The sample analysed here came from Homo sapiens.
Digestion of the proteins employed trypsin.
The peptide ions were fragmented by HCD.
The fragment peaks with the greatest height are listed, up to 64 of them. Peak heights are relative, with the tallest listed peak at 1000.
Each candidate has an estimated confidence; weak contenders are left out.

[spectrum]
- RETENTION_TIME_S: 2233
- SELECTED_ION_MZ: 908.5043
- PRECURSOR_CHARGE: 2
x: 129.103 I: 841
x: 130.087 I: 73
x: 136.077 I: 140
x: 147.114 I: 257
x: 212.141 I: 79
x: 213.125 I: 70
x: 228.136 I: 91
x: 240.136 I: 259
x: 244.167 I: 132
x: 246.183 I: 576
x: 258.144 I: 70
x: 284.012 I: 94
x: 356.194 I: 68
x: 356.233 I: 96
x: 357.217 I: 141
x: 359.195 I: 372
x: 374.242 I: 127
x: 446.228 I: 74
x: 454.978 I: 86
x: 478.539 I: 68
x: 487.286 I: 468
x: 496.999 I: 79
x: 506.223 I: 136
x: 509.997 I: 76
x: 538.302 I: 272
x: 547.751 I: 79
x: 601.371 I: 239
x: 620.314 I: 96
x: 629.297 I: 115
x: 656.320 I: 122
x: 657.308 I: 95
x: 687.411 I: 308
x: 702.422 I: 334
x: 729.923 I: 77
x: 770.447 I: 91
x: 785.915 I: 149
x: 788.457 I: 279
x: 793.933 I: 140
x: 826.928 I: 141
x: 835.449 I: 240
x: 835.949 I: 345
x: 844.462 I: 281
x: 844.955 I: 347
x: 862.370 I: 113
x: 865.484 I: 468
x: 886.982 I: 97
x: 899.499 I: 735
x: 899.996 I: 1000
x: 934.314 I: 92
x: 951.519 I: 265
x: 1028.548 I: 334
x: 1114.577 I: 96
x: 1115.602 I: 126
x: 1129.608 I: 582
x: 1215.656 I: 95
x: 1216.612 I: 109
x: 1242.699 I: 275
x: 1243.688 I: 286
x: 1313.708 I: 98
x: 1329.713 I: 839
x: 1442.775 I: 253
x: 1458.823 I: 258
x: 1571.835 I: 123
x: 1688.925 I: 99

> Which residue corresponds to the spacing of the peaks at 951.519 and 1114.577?
Difference 163.058, in line with tyrosine (Y) (residue mass 163.063).

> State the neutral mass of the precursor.
1814.994 Da = 2 × (m/z − 1.00728).

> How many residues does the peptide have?
It contains 15 residues.

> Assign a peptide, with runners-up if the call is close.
{"KTEKSLTYYTNLQVK": "confident"}

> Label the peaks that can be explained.
y1-H2O at 129.103, y1-NH3 at 130.087, Imm-Y at 136.077, y1 at 147.114, b2-H2O at 212.141, b2-NH3 at 213.125, internal NL at 228.136, internal EK-H2O at 240.136, y2 at 246.183, internal EK at 258.144, internal NLQ at 356.194, y3-H2O at 356.233, y3-NH3 at 357.217, b3 at 359.195, y3 at 374.242, internal TEKS at 446.228, b4 at 487.286, y5 at 601.371, b6 at 687.411, y6 at 702.422, b7-H2O at 770.447, b13^2+ at 785.915, b7 at 788.457, y13^2+ at 793.933, b14-NH3^2+ at 826.928, b14^2+ at 835.449, y14-NH3^2+ at 835.949, y14^2+ at 844.462, y7 at 865.484, p-H2O^2+ at 899.499, p-NH3^2+ at 899.996, b8 at 951.519, y8 at 1028.548, b9 at 1114.577, y9 at 1129.608, y11 at 1329.713, b12 at 1442.775

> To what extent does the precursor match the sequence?
Calculation gives m/z 908.4962, hence an error of +8.9 ppm.

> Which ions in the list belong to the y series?
y1, y2, y3, y5, y6, y7, y8, y9, y11, y13 and y14.

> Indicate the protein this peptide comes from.
Mechanosensitive cation channel TMEM63A (TMEM63A, O94886), residues 278 to 292.